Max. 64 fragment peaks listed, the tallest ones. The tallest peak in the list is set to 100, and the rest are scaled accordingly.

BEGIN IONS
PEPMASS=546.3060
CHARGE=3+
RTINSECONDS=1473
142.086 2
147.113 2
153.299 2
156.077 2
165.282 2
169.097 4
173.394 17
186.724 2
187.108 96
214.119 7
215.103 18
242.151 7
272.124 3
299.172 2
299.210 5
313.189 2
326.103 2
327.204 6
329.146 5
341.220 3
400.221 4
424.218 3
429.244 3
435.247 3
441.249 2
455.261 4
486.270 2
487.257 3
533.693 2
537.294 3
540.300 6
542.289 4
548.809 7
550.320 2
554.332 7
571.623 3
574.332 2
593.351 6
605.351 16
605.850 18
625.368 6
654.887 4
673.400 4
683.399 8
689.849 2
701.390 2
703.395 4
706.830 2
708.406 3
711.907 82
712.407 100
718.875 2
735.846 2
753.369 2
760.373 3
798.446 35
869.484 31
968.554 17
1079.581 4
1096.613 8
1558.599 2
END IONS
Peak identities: y1 = 147.113, internal-AP = 169.097, a2 = 187.108, internal-VGG = 214.119, b2 = 215.103, internal-IQ = 242.151, b3 = 272.124, y6-NH3 2+ = 299.172, internal-PSK = 313.189, internal-GGVI = 327.204, b4 = 329.146, internal-VIQ = 341.220, y4 = 429.244, y9 2+ = 435.247, y5 = 486.270, precursor-H2O 3+ = 540.300, y11 2+ = 548.809, y12 2+ = 605.351, y12 2+ isotope = 605.850, y13 2+ = 654.887, y14 2+ = 683.399, y7 = 701.390, y15-NH3 2+ = 703.395, y15 2+ = 711.907, y15 2+ isotope = 712.407, y8 = 798.446, y9 = 869.484, y10 = 968.554, y11-NH3 = 1079.581, y11 = 1096.613
Sequences that fit: {"DVGGVIQVAPSKGPGQK": "99%"}
Monoisotopic mass: 1635.8944 Da
Error: +1.1 ppm
Explained intensity: 83%
Bond coverage: 12 of 16
Protein: Foldase protein PrsA (prsA, A0A0D8FUV8)
Position in protein: 311-327
Protein's organism: Ferrimicrobium acidiphilum
Residues the ladder does not order: D1-V2, S11-K12, P14-Q16

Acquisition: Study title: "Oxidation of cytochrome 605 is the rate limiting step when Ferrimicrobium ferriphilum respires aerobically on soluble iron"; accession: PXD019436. Sample from Ferrimicrobium acidiphilum DSM 19497. The proteins were cleaved with trypsin. Fragmentation was carried out by HCD, with Orbitrap Fusion as the instrument.